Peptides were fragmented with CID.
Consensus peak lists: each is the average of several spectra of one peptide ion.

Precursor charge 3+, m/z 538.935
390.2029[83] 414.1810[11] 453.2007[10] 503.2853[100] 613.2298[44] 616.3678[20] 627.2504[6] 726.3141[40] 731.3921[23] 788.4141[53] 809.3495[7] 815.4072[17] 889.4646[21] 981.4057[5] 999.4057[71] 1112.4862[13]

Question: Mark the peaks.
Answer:
390.2029,y4
414.1810,b7^2+
453.2007,b4
503.2853,y5
613.2298,b5
616.3678,y6
726.3141,b6
731.3921,y7
788.4141,y8
809.3495,b7-H2O
889.4646,y9
999.4057,b9
1112.4862,b10

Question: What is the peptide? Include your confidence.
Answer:
1. VHSEC(+57.02)LTGDILGSAR, firm, 99%

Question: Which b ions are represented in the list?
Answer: b4, b5, b6, b7, b9 and b10.

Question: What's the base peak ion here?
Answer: Peak at m/z 503.2853, assigned y5: the last 5 residues (LGSAR), charge 1+.

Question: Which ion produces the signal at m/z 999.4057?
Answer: The peak at m/z 999.4057 is the ion b9, which here means the first 9 residues (VHSECLTGD), charge 1+.

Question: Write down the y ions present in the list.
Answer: y4, y5, y6, y7, y8 and y9.